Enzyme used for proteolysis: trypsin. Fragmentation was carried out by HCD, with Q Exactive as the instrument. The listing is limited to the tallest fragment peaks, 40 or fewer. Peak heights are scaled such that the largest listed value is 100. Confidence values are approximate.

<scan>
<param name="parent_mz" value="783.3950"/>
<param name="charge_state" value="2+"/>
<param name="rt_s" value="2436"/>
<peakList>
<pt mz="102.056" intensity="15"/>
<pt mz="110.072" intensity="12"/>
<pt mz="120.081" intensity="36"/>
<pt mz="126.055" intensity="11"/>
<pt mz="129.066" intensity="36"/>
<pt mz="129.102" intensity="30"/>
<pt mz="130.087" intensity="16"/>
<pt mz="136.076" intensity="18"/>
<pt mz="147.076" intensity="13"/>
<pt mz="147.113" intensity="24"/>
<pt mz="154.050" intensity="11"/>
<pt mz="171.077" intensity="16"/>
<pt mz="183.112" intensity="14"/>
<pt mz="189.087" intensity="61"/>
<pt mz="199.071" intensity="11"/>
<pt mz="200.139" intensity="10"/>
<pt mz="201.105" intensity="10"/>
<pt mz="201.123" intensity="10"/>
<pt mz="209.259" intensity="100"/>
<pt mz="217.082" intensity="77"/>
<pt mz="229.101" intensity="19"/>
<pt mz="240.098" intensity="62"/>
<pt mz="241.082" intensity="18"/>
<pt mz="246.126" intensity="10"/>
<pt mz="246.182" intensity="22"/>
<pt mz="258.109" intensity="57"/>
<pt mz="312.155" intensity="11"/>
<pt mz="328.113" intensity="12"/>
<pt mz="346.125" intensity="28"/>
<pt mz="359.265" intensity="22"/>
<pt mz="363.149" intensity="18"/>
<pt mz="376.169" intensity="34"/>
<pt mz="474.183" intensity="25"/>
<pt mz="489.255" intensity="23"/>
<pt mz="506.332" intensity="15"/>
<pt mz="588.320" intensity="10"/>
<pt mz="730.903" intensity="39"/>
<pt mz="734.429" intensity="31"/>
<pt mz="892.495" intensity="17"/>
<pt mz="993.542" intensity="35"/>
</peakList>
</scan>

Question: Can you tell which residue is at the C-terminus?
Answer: K, that is, lysine.

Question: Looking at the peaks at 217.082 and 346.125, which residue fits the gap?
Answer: Observed 129.043, residue mass 129.043, matched to glutamate (E).

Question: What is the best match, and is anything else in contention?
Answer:
- SEEQVTGTPMFIVK (prob. 0.99)

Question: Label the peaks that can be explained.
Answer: 147.113 y1, 246.182 y2, 359.265 y3, 506.332 y4, 734.429 y6, 892.495 y8, 993.542 y9, 217.082 b2, 346.125 b3, 474.183 b4, 129.102 y1-H2O, 130.087 y1-NH3, 199.071 b2-H2O, 328.113 b3-H2O, 189.087 a2, 183.112 int(VT-H2O), 201.105 int(PM-CO), 201.123 int(VT), 229.101 int(PM), 240.098 int(EQ-H2O), 258.109 int(EQ), 376.169 int(PMF), 489.255 int(PMFI), 588.320 int(PMFIV), 102.056 immonium E, 120.081 immonium F

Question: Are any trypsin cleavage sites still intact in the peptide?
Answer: None were missed.

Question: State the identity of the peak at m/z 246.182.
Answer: The peak at m/z 246.182 is y2: the last 2 residues (VK), charge 1+.

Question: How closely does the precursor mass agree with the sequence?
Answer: Compared with the calculated m/z (783.3976), the error amounts to -3.3 ppm.

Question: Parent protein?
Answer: Tr-type G domain-containing protein (A0A1I8GCB3), residues 763 to 776; number of other genes with the same peptide: 3.